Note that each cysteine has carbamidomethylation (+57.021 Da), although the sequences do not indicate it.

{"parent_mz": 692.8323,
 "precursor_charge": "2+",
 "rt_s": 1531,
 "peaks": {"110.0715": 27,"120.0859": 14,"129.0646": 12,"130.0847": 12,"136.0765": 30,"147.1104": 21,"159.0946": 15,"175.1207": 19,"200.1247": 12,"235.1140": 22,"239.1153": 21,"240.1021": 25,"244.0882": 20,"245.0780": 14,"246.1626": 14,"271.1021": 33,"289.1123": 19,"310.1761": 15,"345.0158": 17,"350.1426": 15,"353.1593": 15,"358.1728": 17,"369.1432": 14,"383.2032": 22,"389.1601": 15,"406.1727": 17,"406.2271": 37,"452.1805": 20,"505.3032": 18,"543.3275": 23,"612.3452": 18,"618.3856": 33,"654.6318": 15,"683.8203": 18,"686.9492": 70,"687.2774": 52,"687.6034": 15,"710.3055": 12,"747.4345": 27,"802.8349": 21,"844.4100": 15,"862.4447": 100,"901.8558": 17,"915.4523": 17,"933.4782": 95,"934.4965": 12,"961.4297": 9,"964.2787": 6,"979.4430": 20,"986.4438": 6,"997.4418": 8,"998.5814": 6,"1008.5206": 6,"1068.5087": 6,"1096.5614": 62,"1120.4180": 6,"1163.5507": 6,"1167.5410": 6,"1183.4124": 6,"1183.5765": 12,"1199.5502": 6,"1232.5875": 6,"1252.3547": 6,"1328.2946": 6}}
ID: SGGSYADELVSTAK, very high
Modifications: none
Elemental formula: C58H93N15O24
Error: -1.3 ppm
Intensity explained: 45%
Bonds covered: 9 of 13
Measured neutral mass: 1383.650 Da
Termini: one end was not made by the enzyme
Residues the ladder does not order: S1-G3, S11-A13
What each peak is: 862.4447 y8; 933.4782 y9; 1096.5614 y10; 406.2271 y4; 271.1021 b4-H2O; 618.3856 y6; 136.0765 immonium Y; 747.4345 y7; 147.1104 y1; 452.1805 b5; 979.4430 b10; 289.1123 b4; 505.3032 y5; 683.8203 precursor-H2O^2; 245.0780 int DE; 1183.5765 y11; 130.0847 y1-NH3; 961.4297 b10-H2O

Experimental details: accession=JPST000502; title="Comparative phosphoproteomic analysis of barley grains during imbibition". Sample details: organism: Hordeum vulgare; strain: Golden Promise; material: embryo; extract: phosphopeptide enrichment (HAMMOC, titania). Digestion: trypsin. What were the spectra measured on? TripleTOF 5600.